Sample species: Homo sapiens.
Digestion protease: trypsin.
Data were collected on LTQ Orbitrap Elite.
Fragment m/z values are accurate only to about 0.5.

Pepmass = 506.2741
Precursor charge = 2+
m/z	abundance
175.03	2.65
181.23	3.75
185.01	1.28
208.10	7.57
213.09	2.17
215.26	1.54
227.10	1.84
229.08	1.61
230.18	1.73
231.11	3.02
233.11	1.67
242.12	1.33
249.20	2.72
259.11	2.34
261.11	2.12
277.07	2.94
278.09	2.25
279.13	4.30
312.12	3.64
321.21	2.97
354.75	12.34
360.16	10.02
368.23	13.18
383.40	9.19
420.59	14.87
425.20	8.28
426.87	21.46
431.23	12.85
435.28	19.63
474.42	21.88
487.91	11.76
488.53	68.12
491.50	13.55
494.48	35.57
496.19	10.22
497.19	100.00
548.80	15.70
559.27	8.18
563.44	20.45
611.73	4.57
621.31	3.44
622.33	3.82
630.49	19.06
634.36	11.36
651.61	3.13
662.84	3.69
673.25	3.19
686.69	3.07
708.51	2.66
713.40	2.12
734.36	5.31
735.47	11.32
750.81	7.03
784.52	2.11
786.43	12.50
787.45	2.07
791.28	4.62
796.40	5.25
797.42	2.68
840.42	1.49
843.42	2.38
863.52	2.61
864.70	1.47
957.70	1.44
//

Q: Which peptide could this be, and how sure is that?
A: EFTAQNLGK[+4.0251] [almost certain]

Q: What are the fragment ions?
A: y2 208.10 | y3 321.21 | y4 435.28 | y5 563.44 | y6 634.36 | y7 735.47 | y7++ 368.23 | b2 277.07 | b2-H2O 259.11 | b3-H2O 360.16 | b4-H2O 431.23 | b5-H2O 559.27 | b6-H2O 673.25 | b7-H2O 786.43 | b8-H2O 843.42 | a2 249.20 | precursor-H2O++ 497.19